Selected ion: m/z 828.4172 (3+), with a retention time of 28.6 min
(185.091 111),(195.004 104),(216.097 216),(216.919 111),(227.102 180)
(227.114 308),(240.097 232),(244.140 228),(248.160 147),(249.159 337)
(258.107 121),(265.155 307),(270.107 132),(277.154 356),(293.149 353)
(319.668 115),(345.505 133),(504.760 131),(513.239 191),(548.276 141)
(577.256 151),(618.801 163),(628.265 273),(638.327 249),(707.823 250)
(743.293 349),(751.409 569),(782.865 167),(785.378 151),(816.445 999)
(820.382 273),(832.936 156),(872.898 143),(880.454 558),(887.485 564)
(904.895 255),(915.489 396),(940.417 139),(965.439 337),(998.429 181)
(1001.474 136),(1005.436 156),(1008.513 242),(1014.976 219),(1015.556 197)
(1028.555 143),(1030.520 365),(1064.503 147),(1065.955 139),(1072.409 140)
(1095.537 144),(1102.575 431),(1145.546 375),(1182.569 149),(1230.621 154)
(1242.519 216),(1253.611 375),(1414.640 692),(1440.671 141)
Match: RPEPSAIEQSSAQSQAPQTELTK (0.99)
Mods: none
Elemental formula: C103H171N31O40
Monoisotopic mass: 2482.2300 Da
Precursor error: -0.1 ppm
Cleavages seen: 11 of 22
Protein's organism: Chaetomium thermophilum
Precursor neutral mass: 2482.230 Da
Residues whose order the peaks leave open: R1-A6, S14-Q15, P17-L21, T22-K23
Peak labels:
816.445 y7
751.409 b7
887.485 y8
880.454 b8
1102.575 y10
1253.611 b12
638.327 b6
1008.513 b9
618.801 b12-17^2
1230.621 y11
1182.569 b11
248.160 y2
1095.537 b10
548.276 b10^2
504.760 b9^2
319.668 b6^2

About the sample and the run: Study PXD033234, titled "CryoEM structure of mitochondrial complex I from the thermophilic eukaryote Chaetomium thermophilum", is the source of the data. Species sampled: Thermochaetoides thermophila. Experimental condition: material: purified mitochondrial complex I. enzyme=trypsin. Mass spectrometer Orbitrap Fusion Lumos, fragmentation HCD.